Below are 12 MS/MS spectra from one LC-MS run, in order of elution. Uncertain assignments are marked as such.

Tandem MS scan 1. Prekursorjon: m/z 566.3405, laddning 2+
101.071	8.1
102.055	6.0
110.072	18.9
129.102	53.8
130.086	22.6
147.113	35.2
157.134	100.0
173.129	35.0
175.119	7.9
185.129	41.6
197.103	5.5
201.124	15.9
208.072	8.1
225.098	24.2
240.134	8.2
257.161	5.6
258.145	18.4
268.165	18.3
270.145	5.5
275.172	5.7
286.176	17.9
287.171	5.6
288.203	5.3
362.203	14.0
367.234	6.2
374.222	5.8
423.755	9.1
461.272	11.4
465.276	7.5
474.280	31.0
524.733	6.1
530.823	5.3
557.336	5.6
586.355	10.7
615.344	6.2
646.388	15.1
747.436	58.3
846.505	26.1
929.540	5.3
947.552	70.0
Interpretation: AITVTK[Carbamidomethyl]VSQK
P(correct): 90%
What each peak is: 101.071 (Imm-Q), 129.102 (y1-H2O+), 130.086 (y1-NH3+), 147.113 (y1+), 157.134 (a2+), 173.129 (TV-CO internal), 185.129 (b2+), 201.124 (TV internal), 257.161 (y2-H2O+), 258.145 (y2-NH3+), 268.165 (b3-H2O+), 275.172 (y2+), 286.176 (b3+), 287.171 (TK[Carbamidomethyl] internal), 362.203 (y3+), 367.234 (b4-H2O+), 374.222 (y6++), 423.755 (y7++), 461.272 (y4+), 465.276 (y8-H2O++), 474.280 (y8++), 530.823 (y9++), 557.336 (precursor-H2O++), 646.388 (y5+), 747.436 (y6+), 846.505 (y7+), 929.540 (y8-H2O+), 947.552 (y8+)

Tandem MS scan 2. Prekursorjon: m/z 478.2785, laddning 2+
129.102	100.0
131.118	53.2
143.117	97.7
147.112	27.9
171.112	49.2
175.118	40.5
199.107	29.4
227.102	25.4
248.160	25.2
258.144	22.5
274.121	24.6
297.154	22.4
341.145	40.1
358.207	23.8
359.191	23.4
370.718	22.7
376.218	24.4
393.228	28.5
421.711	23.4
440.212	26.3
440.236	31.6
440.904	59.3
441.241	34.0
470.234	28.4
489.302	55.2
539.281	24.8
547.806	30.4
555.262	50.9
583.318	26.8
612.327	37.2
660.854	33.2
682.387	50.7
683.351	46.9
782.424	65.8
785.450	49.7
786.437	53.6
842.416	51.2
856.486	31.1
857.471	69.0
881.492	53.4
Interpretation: VANT[Dehydrated]VIQTK
P(correct): 85%
What each peak is: 129.102 (y1-H2O+), 143.117 (a2+), 147.112 (y1+), 171.112 (b2+), 248.160 (y2+), 297.154 (NT[Dehydrated]V internal), 358.207 (y3-H2O+), 359.191 (y3-NH3+), 376.218 (y3+), 393.228 (y7++), 489.302 (y4+), 785.450 (y7+), 856.486 (y8+)

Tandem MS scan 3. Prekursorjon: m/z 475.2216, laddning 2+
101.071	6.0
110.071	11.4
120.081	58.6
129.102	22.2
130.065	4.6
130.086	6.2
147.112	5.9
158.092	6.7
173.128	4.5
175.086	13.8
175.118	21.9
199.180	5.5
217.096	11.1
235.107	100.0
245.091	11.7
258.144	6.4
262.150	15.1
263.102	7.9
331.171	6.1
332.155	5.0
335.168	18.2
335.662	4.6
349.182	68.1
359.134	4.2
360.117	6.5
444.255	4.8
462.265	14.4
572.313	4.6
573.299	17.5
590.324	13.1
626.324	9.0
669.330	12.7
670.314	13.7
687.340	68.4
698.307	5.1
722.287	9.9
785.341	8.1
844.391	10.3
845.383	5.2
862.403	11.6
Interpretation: DFN[Ammonia-loss]QLSSR
P(correct): 75%
What each peak is: 101.071 (Imm-Q), 120.081 (Imm-F), 158.092 (y1-NH3+), 175.118 (y1+), 235.107 (a2+), 245.091 (b2-H2O+), 262.150 (y2+), 263.102 (b2+), 331.171 (y3-H2O+), 332.155 (y3-NH3+), 335.168 (y6-H2O++), 335.662 (y6-NH3++), 349.182 (y3+), 360.117 (b3+), 444.255 (y4-H2O+), 462.265 (y4+), 572.313 (y5-H2O+), 573.299 (y5-NH3+), 590.324 (y5+), 669.330 (y6-H2O+), 670.314 (y6-NH3+), 687.340 (y6+)

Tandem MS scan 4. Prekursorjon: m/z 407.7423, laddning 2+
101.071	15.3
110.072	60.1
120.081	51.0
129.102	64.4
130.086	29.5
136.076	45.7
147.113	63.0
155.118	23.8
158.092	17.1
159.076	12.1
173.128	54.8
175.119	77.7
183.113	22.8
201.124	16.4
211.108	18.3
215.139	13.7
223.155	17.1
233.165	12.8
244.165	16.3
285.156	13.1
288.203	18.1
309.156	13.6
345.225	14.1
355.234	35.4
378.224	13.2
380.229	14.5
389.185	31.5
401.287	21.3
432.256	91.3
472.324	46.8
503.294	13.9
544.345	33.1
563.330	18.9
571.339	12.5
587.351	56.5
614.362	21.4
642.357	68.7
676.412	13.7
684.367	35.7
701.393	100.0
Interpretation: INDALLR
P(correct): 99%
What each peak is: 158.092 (y1-NH3+), 175.119 (y1+), 211.108 (b2-NH3+), 288.203 (y2+), 401.287 (y3+), 472.324 (y4+), 587.351 (y5+), 684.367 (y6-NH3+), 701.393 (y6+)

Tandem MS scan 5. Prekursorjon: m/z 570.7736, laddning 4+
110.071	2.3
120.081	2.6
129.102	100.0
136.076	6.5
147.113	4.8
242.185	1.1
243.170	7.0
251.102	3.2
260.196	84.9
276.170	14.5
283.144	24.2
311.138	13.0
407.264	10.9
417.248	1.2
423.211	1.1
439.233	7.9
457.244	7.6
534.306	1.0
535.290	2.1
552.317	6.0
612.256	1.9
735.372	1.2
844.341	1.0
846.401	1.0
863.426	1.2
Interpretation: HLKTPENYPNAGLTMNYC[Carbamidomethyl]R via the M+1 peak
P(correct): 50%
What each peak is: 110.071 (Imm-H), 136.076 (Imm-Y), 612.256 (y4+), 844.341 (y6+)

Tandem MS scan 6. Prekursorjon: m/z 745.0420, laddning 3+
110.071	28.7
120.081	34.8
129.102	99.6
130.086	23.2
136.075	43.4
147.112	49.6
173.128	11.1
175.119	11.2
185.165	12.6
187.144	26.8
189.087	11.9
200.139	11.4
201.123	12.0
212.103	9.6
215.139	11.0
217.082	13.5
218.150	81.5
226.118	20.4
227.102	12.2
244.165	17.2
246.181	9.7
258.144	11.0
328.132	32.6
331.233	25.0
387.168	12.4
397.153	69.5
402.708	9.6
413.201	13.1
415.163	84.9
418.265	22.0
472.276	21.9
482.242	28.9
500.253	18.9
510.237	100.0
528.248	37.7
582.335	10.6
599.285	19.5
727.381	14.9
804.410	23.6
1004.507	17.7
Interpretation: NPHRDLAPNNVDFAFTLYK via the M+1 peak
P(correct): 20%
Other contenders: NPHRDLAPN[Deamidated]NVDFAFTLYK (20%); NPHRDLAPNN[Deamidated]VDFAFTLYK (15%)
What each peak is (best match): 110.071 (Imm-H), 120.081 (Imm-F), 129.102 (y1-H2O+), 130.086 (y1-NH3+), 136.075 (Imm-Y), 147.112 (y1+), 212.103 (b2+), 402.708 (b7++), 804.410 (b7+), 1004.507 (y8+)

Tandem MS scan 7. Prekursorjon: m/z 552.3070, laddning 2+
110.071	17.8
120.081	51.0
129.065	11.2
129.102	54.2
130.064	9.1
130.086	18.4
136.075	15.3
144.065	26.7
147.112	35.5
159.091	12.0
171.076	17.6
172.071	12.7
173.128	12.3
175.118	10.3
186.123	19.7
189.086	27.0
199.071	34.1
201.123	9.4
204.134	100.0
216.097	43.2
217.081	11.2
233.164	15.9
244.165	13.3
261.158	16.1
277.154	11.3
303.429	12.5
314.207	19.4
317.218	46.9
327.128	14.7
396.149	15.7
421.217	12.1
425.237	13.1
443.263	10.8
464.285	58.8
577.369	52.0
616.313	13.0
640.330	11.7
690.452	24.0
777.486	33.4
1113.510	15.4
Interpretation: D[Dehydrated]TQSIIFLGK
P(correct): 40%
Other contenders: DT[Dehydrated]QSIIFLGK (20%); DTQS[Dehydrated]IIFLGK (15%)
What each peak is (best match): 120.081 (Imm-F), 129.102 (y1-H2O+), 130.086 (y1-NH3+), 147.112 (y1+), 171.076 (a2+), 173.128 (SI-CO internal), 186.123 (y2-H2O+), 199.071 (b2+), 201.123 (SI internal), 204.134 (y2+), 216.097 (QS internal), 233.164 (IF-CO internal), 261.158 (IF internal), 314.207 (SII internal), 317.218 (y3+), 327.128 (b3+), 396.149 (b4-H2O+), 464.285 (y4+), 577.369 (y5+), 640.330 (b6+), 690.452 (y6+), 777.486 (y7+)

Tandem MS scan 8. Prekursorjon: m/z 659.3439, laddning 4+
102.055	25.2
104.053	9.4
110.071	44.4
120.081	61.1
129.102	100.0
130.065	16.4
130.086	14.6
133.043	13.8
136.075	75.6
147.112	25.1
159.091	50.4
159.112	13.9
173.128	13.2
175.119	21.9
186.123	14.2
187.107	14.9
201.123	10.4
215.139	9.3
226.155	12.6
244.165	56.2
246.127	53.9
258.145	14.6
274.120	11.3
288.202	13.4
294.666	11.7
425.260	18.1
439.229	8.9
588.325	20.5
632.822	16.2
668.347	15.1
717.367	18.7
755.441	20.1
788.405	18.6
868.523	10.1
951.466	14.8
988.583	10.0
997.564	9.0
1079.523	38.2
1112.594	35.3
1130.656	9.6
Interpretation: GSILRVELEDWAGKGAYAEYHLR via the M+1 peak
P(correct): 99%
What each peak is: 102.055 (Imm-E), 110.071 (Imm-H), 136.075 (Imm-Y), 159.091 (Imm-W), 173.128 (SI-CO internal), 175.119 (y1+), 186.123 (GK internal), 201.123 (SI internal), 258.145 (b3+), 288.202 (y2+), 294.666 (y4++), 425.260 (y3+), 588.325 (y4+), 632.822 (y11++), 668.347 (y12++), 717.367 (y5+), 755.441 (b7+), 788.405 (y6+), 868.523 (b8+), 951.466 (y7+), 997.564 (b9+), 1079.523 (y9+), 1112.594 (b10+)

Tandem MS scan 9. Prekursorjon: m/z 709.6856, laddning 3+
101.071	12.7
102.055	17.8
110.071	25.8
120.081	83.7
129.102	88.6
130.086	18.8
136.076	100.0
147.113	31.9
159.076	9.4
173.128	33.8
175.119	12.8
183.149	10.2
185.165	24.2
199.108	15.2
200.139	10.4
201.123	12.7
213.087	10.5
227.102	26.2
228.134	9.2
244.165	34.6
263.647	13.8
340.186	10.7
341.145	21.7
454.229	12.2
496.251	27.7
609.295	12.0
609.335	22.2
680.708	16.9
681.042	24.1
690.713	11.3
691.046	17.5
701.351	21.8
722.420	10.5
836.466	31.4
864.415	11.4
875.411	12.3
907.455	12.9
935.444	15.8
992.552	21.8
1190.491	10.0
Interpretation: DSLSKQTDMQ[Deamidated]GVNLLFSSR
P(correct): 55%
Other contenders: DSLSKQTDMQGVNLLFSSR via the M+1 peak (30%)
What each peak is (best match): 101.071 (Imm-Q), 120.081 (Imm-F), 175.119 (y1+), 496.251 (y4+), 609.335 (y5+), 722.420 (y6+), 836.466 (y7+), 875.411 (b8+), 992.552 (y9+)

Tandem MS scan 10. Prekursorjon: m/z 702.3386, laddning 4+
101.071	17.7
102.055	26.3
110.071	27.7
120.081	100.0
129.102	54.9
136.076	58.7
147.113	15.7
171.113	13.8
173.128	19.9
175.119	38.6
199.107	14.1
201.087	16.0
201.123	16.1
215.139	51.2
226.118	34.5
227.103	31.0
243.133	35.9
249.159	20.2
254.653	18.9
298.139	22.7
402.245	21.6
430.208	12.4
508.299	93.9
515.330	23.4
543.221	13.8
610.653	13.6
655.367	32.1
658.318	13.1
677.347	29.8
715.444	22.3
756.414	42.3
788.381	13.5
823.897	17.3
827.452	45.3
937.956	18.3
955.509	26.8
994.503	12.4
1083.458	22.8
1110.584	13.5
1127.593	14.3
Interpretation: LEGEDQFLEVAEAPEATQATFPVHR + a sodium ion in place of a proton (+21.982 Da) (site open)
P(correct): 90%
What each peak is: 101.071 (Imm-Q), 102.055 (Imm-E), 110.071 (Imm-H), 120.081 (Imm-F), 171.113 (VA internal), 175.119 (y1+), 199.107 (PE-CO internal), 201.087 (EA internal), 215.139 (a2+), 227.103 (PE internal), 243.133 (b2+), 254.653 (y4++), 298.139 (APE internal), 508.299 (y4+), 655.367 (y5+), 677.347 (y12++), 756.414 (y6+), 788.381 (y14++), 823.897 (y15++), 827.452 (y7+), 937.956 (y17++), 955.509 (y8+), 994.503 (y18++), 1127.593 (y10+)

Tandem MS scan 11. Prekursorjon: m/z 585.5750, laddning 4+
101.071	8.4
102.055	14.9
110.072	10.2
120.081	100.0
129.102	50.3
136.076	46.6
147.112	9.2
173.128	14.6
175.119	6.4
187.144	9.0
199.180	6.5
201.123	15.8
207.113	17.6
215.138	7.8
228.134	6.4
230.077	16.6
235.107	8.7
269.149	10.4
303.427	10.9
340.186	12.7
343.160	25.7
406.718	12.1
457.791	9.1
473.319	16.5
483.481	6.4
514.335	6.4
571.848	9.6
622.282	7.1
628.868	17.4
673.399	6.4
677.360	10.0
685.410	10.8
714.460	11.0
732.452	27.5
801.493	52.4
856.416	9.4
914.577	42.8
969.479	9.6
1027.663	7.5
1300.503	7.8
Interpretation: FSIKSNYELNDILSQLGIRK via the M+1 peak
P(correct): 99%
What each peak is: 101.071 (Imm-Q), 102.055 (Imm-E), 120.081 (Imm-F), 129.102 (y1-H2O+), 136.076 (Imm-Y), 147.112 (y1+), 173.128 (SI-CO internal), 201.123 (SI internal), 207.113 (a2+), 228.134 (LN internal), 230.077 (ND internal), 235.107 (b2+), 343.160 (LND internal), 457.791 (y8++), 473.319 (y4+), 514.335 (y9++), 571.848 (y10++), 628.868 (y11++), 677.360 (b6+), 685.410 (y12++), 714.460 (y6+), 801.493 (y7+), 914.577 (y8+), 1027.663 (y9+)

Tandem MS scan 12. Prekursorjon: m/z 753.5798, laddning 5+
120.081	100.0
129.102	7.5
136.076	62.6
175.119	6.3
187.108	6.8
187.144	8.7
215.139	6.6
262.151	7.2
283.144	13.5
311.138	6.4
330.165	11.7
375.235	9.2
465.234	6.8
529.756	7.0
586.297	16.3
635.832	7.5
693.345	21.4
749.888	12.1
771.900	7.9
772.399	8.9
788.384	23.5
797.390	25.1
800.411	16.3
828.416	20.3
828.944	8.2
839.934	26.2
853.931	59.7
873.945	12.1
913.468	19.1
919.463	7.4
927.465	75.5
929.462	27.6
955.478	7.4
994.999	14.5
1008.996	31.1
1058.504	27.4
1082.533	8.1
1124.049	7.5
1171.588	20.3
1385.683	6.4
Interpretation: VSDAREHRQEAGLGSLFYFTLDVLETGC[Carbamidomethyl]HVLSR via the M+1 peak
P(correct): 99%
What each peak is: 120.081 (Imm-F), 136.076 (Imm-Y), 175.119 (y1+), 187.108 (b2+), 187.144 (TL-CO internal), 215.139 (TL internal), 262.151 (y2+), 283.144 (FY-CO internal), 311.138 (FY internal), 330.165 (TLD internal), 375.235 (y3+), 465.234 (y8++), 529.756 (y9++), 586.297 (y10++), 635.832 (y11++), 693.345 (y12++), 749.888 (y13++), 788.384 (b15-H2O++), 797.390 (b15++), 800.411 (y14++), 828.416 (y7+), 853.931 (b16++), 873.945 (y15++), 927.465 (b17++), 929.462 (y8+), 955.478 (y16++), 1008.996 (b18++), 1058.504 (y9+), 1082.533 (b19++), 1124.049 (b20-H2O++), 1171.588 (y10+), 1385.683 (y12+)

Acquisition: Protease used: trypsin. The mass spectrometer used for acquisition was Q Exactive HF-X.